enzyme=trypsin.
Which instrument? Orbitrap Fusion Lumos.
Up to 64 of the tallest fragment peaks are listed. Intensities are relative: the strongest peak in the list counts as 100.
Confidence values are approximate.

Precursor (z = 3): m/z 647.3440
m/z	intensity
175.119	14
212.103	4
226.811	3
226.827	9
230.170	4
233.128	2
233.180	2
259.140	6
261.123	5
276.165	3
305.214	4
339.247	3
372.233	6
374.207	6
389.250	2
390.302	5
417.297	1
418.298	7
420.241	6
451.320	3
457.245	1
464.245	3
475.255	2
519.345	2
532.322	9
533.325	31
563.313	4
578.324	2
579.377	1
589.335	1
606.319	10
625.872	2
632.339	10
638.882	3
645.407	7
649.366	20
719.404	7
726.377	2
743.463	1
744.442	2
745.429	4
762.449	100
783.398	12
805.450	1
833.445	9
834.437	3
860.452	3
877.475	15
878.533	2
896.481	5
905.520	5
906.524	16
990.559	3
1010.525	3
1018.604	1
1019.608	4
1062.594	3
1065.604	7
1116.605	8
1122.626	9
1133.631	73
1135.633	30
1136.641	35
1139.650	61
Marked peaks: 175.119 y(1) +R | 464.245 y(4) +TTS | 563.313 y(5) +V | 726.377 y(6) +Y | 783.398 y(7) +G | 896.481 y(8) +L | 1010.525 y(9) +N | 420.241 b(1) +(tmtpro)-D | 606.319 b(2) +W | 719.404 b(3) +L | 833.445 b(4) +N | 578.324 a(2) | 805.450 a(4) | 305.214 tag ion
Call: (tmtpro)-DWLNPNLGYVTTSR
Assignment confidence: 0.85
Also possible: n/a
Precursor mass error: -1.2 ppm
Explained intensity: 13%
Bonds covered: 11 of 13
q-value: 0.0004
Precursor neutral mass: 1939.010 Da
Likely interfering peptide: (tmtpro)-IDIPYITR [z=2] - 276.165 y(2) | 389.250 y(3) | 533.325 b(2) | 649.366 y(5) | 743.463 b(4) | 762.449 y(6) | 877.475 y(7) | 906.524 b(5) | 1019.608 b(6)